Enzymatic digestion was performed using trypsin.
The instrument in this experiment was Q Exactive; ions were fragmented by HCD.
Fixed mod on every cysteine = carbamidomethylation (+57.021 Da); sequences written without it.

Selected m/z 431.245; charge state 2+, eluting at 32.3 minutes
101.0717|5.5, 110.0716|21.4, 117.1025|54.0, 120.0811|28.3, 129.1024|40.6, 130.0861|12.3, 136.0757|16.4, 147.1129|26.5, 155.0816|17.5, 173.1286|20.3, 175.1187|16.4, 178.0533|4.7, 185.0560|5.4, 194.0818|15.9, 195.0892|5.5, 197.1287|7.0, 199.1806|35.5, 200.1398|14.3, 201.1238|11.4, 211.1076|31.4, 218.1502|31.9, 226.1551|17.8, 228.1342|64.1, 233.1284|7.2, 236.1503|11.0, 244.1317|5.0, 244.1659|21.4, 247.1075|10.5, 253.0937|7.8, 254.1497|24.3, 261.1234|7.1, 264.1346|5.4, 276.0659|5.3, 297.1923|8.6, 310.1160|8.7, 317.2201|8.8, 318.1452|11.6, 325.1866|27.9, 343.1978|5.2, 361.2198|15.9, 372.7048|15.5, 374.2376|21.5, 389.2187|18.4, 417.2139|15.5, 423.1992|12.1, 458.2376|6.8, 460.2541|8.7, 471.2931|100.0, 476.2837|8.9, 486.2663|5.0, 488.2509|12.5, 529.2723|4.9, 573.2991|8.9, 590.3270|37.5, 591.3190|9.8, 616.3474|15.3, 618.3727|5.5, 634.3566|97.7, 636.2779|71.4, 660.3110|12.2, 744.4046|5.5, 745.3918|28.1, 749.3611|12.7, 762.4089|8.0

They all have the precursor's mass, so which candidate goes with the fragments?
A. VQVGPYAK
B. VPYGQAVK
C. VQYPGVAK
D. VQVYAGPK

Which one? C, VQYPGVAK. Matched b and y ions by option: 5 for A, 5 for B, 10 for C and 5 for D.

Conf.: firm, 99%
Annotation: 471.2931 y5, 634.3566 y6, 228.1342 b2, 129.1024 y1-H2O, 218.1502 y2, 211.1076 b2-NH3, 745.3918 y7-NH3, 325.1866 int PGVA, 147.1129 y1, 254.1497 int PGV, 374.2376 y4, 155.0816 int PG, 136.0757 imm(Y), 417.2139 int YPGV, 200.1398 a2, 488.2509 b4, 130.0861 y1-NH3, 318.1452 int YPG, 201.1238 y2-NH3, 236.1503 y5(2+), 317.2201 y3, 460.2541 a4, 762.4089 y7, 233.1284 int YP-CO, 261.1234 int YP, 101.0717 imm(Q)